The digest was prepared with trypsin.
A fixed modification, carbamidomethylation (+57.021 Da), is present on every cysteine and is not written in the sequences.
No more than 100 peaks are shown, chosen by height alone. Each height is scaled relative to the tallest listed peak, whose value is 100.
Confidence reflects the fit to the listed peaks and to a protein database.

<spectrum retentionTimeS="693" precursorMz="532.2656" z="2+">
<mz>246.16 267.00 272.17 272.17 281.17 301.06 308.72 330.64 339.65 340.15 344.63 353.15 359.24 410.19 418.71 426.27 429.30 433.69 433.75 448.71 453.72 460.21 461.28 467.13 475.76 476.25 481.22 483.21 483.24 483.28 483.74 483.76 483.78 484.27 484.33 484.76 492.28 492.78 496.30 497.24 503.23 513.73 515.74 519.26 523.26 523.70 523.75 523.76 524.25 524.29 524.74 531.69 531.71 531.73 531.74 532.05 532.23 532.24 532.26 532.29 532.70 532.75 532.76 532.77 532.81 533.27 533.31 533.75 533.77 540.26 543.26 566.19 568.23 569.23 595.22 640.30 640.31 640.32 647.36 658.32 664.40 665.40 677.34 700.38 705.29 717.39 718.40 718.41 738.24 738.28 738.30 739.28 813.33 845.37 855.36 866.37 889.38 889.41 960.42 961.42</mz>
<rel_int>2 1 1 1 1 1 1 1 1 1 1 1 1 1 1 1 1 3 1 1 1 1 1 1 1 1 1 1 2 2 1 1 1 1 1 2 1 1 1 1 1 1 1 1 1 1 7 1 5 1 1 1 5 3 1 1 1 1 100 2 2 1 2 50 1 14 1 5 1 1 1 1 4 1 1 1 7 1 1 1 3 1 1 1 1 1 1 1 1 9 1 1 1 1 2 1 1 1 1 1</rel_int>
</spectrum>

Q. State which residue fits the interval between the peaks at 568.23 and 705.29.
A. The spacing of 137.06 matches histidine (H), whose residue mass is 137.06.

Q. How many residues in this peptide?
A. 8 residues.

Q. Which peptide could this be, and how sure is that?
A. RY[+79.9663]PAHLAR [confident, 99%]

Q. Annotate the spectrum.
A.
246.16,y2
344.63,b5-NH3²⁺
353.15,b5²⁺
359.24,y3
483.28,p-H3PO4²⁺
483.78,p-H3PO4²⁺ isotope
496.30,y4
523.26,p-H2O²⁺
523.75,p-NH3²⁺
524.25,p-NH3²⁺ isotope
532.26,p²⁺
568.23,b4
569.23,b4 isotope
647.36,y6-NH3
664.40,y6
665.40,y6 isotope
705.29,b5
889.41,b7

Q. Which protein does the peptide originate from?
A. dCTP pyrophosphatase 1 (DCTPP1, Q9H773), residues 128 to 135.

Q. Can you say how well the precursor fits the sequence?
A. With a calculated m/z of 532.2635, the error comes to +4.0 ppm.